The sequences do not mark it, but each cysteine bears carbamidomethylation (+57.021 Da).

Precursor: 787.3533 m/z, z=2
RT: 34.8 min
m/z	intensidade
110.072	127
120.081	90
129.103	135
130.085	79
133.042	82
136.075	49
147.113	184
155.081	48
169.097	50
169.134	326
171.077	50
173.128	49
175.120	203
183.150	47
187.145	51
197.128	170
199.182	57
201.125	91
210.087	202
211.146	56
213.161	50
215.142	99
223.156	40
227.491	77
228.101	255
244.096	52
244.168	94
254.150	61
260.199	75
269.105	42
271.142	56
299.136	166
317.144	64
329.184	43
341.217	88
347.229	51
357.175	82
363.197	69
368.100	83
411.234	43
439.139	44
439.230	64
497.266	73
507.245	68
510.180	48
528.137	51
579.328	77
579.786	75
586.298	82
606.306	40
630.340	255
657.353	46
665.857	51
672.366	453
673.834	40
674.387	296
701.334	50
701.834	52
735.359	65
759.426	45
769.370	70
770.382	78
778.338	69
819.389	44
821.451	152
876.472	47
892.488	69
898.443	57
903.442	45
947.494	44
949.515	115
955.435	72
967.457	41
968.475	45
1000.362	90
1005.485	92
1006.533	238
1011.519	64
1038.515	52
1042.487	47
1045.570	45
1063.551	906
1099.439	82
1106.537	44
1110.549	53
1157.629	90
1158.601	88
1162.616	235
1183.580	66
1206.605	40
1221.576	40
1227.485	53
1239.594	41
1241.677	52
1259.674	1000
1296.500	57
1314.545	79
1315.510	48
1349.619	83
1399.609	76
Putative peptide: GDSMDQCALVQSIK with a sodium ion in place of a proton (+21.982 Da) (unlocalised)
Confidence in the match: 40%
Other candidates: none found
Interpreted peaks: 147.113 y1, 260.199 y2, 347.229 y3, 1183.580 y10, 701.334 y12++, 528.137 b5, 1000.362 b9, 1099.439 b10, 1227.485 b11, 129.103 y1-H2O, 130.085 y1-NH3, 1296.500 b12-H2O, 778.338 prec-H2O++, 133.042 immonium C(cam), 701.834 y12++ iso1

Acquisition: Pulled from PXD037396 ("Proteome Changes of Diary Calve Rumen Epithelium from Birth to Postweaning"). Sample organism: Bos taurus. Rumen epithelium ground in liquid nitrogen, lysed in urea buffer, reduced, alkylated, acetone precipitated, trypsin digested and C18 desalted. Label-free nanoLC-MS/MS on a C18 column with a Q Exactive HF, data-dependent top-40 HCD. Experimental condition: strain: Holstein; material: rumen epithelium. Digest: trypsin. Instrument: Q Exactive HF; fragmentation: HCD.